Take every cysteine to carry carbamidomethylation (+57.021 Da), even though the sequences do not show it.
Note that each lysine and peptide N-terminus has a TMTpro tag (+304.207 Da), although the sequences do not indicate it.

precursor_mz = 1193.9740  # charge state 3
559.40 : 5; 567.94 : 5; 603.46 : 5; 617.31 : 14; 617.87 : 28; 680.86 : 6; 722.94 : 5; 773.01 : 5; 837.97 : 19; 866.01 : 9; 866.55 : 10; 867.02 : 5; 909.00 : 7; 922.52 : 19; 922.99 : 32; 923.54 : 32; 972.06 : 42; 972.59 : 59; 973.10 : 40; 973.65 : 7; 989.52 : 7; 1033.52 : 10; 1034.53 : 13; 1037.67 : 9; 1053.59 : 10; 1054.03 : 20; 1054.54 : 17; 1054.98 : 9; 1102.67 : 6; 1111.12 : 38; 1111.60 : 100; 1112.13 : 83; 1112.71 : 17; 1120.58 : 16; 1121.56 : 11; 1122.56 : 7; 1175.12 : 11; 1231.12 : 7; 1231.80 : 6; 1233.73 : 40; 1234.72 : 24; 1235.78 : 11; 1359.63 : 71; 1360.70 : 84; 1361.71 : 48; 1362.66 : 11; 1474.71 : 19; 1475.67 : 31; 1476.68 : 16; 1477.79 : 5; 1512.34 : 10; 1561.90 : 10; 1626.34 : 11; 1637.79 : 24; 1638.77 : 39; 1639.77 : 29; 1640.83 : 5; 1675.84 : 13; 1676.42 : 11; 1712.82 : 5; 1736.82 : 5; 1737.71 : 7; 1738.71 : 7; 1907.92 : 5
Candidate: WKNPVPLTEGLVYDPAASGGCTVVEVGR
Reliability: 99%
Share of listed intensity explained: 42% | Cleavages seen: 15 of 27 | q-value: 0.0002 | Protein match: Secreted protein (KY5_1819c, A0A291Q5S1) | Species: Streptomyces formicae
Annotation: y5 (559.40); b4²⁺ (567.94); b5²⁺ (617.87); b7²⁺ (722.94); b8²⁺ (773.01); b9²⁺ (837.97); b10²⁺ (866.01); b11²⁺ (922.99); b2 (923.54); b12²⁺ (972.06); y10 (1033.52); b3 (1037.67); b13²⁺ (1054.03); b14²⁺ (1111.60); y11 (1120.58); y11 isotope (1121.56); b17²⁺ (1231.12); b5 (1233.73); b5 isotope (1234.72); y14 (1359.63); y15 (1474.71); y16 (1637.79); y17 (1736.82)

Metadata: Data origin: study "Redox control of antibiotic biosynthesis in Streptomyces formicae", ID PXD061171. Sample species: Streptomyces formicae. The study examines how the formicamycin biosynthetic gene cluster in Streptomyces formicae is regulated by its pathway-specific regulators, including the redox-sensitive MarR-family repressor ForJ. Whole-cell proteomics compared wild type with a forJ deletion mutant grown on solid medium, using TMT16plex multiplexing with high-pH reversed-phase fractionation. Conditions of this sample: material: whole-cell biomass; medium: SFM agar; time: 5 days growth. Digested with trypsin. Instrument = Orbitrap Eclipse; fragmentation = CID. Fragment tolerance: 0.5 m/z.